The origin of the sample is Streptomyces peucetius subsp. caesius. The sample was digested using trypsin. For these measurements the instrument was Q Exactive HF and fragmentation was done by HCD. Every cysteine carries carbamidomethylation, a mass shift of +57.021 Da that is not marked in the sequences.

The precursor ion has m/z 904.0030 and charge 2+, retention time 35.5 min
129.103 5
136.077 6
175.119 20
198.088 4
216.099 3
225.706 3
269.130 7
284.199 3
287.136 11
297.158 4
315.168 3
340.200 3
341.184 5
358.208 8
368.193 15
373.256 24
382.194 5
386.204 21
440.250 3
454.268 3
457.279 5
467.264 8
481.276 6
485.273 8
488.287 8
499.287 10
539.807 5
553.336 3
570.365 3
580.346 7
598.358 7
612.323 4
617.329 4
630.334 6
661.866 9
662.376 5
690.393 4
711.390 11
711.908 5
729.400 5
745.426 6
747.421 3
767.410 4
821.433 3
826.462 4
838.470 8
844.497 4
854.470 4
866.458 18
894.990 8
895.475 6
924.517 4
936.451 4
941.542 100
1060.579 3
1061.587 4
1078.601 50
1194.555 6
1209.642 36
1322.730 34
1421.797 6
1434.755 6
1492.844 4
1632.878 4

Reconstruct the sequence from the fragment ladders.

The precursor sits at m/z 904.0030 with charge 2+, so the neutral mass is 1805.991 Da.

y-ion ladder, read starting at the C-terminus, from H2O plus a proton (19.018):
y1 175.119: +156.101 = R
y3 373.256: +198.137 = perhaps V + V
y4 488.287: +115.031 = D
y5 617.329: +129.042 = E
y6 745.426: +128.097 = K
y7 844.497: +99.071 = V
y8 941.542: +97.045 = P
y9 1078.601: +137.059 = H
y10 1209.642: +131.041 = M
y11 1322.730: +113.088 = L/I
y12 1421.797: +99.067 = V
y13 1492.844: +71.047 = A
What is left from the last y ion to MH+: 314.15 = possibly K + W, or Q + W

Starting from a proton (1.007), the b series reads from the N-terminus:
b? 315.168: +314.161 = possibly K + W
b? 386.204: +71.036 = A
b? 485.273: +99.069 = V
b? 598.358: +113.085 = L/I
b? 729.400: +131.042 = M
b? 866.458: +137.058 = H
b? 1434.755: +568.297 = a gap (residues unknown)
b? 1632.878: +198.123 = perhaps V + V
Whole peptide (MH+, less water) minus the last b ion: 156.11 = R

Sequence with mass gaps: [314.161 Da]AVLMHPVKED[198.123 Da]R. Read L as L or I.

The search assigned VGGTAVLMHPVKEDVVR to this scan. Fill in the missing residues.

Gap 314.161 -> VGGT (314.159)
Gap 198.123 -> VV (198.137)
Whole peptide: calculated 1805.982 Da, measured 1805.991.

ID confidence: near certain
Annotated peaks: 941.542 -> y(8) | 1078.601 -> y(9) | 1209.642 -> y(10) | 1322.730 -> y(11) | 373.256 -> y(3) | 386.204 -> b(5) | 175.119 -> y(1) | 866.458 -> b(9) | 368.193 -> b(5)-H2O | 287.136 -> int. GGTA | 661.866 -> y(11)(2+) | 467.264 -> b(6)-H2O | 358.208 -> a(5) | 488.287 -> y(4) | 485.273 -> b(6) | 894.990 -> p-H2O(2+) | 580.346 -> b(7)-H2O | 598.358 -> b(7) | 895.475 -> p-NH3(2+) | 1421.797 -> y(12) | 745.426 -> y(6) | 1434.755 -> b(14) | 457.279 -> a(6) | 539.807 -> y(9)(2+) | 729.400 -> b(8) | 382.194 -> int. LMH | 129.103 -> a(2) | 1632.878 -> b(16) | 854.470 -> y(16)(2+) | 617.329 -> y(5) | 767.410 -> b(15)(2+) | 844.497 -> y(7) | 924.517 -> y(8)-NH3 | 1492.844 -> y(13) | 297.158 -> b(4)-H2O | 1061.587 -> y(9)-NH3 | 198.088 -> int. GGT-H2O | 315.168 -> b(4) | 216.099 -> int. GGT | 454.268 -> int. PVKE | 570.365 -> a(7) | 284.199 -> int. AVL | 1060.579 -> y(9)-H2O